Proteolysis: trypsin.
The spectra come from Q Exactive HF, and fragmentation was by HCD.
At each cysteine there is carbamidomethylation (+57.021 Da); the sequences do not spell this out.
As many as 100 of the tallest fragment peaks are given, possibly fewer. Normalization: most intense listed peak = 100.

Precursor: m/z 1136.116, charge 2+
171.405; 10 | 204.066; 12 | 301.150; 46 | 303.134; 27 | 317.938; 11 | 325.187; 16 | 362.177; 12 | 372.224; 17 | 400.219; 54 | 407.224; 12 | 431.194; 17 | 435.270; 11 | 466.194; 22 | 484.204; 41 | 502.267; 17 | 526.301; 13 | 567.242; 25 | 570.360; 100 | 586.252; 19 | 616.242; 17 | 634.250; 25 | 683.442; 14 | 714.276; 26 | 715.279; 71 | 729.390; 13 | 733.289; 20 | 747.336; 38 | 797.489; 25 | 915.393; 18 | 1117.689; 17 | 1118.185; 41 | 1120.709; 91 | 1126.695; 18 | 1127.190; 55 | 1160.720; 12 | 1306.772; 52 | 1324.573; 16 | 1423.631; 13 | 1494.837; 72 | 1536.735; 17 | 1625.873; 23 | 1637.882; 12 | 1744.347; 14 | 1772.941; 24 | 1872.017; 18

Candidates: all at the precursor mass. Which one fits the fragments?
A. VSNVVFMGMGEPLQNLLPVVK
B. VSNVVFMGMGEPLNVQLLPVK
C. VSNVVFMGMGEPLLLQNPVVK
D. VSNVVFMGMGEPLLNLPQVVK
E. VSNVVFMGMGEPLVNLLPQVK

D

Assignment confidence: very high
Assigned peaks: 570.36 (y5+), 1120.71 (y10+), 1494.84 (y14+), 400.22 (b4+), 1306.77 (y12+), 301.15 (b3+), 797.49 (y7+), 1772.94 (y16+), 1625.87 (y15+), 1872.02 (y17+), 372.22 (a4+), 325.19 (int(NLP)), 683.44 (y6+)